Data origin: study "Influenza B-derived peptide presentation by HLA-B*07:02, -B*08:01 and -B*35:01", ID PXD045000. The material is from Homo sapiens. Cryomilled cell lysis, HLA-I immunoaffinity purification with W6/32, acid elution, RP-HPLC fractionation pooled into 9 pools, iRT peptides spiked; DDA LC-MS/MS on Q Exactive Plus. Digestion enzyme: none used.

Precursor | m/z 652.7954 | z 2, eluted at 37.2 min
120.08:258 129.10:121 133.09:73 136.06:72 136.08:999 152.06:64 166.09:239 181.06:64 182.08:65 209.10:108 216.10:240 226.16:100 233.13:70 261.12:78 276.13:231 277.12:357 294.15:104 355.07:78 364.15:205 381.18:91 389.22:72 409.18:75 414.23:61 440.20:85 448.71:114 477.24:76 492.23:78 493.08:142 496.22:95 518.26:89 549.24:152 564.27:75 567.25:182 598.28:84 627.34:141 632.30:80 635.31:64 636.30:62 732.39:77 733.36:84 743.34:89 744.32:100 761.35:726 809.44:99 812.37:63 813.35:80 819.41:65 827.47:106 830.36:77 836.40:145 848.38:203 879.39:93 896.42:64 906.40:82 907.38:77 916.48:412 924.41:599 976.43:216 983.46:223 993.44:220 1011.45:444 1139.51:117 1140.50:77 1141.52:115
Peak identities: {"immonium F": 120.08, "immonium Y": 136.08, "y1": 166.09, "int(SQ)": 216.10, "int(PK)": 226.16, "a2": 233.13, "b2": 261.12, "y2-H2O": 276.13, "y2-NH3": 277.12, "y2": 294.15, "y3-NH3": 364.15, "y3": 381.18, "b3": 389.22, "b4": 518.26, "int(PKENE)": 598.28, "b5": 632.30, "b6-H2O": 743.34, "b6-NH3": 744.32, "b6": 761.35, "a7": 896.42, "b7-H2O": 906.40, "b7-NH3": 907.38, "b7": 924.41, "b8-H2O": 993.44, "b8": 1011.45, "b9": 1139.51, "y9": 1141.52}
Potential peptides:
#1 YPKENEYSQF	99%
PTMs: none | Molecular formula: C60H81N13O20 | Monoisotopic mass: 1303.5721 Da | Share of listed intensity explained: 59% | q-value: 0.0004 | From protein: Insulin-degrading enzyme (IDE, P14735)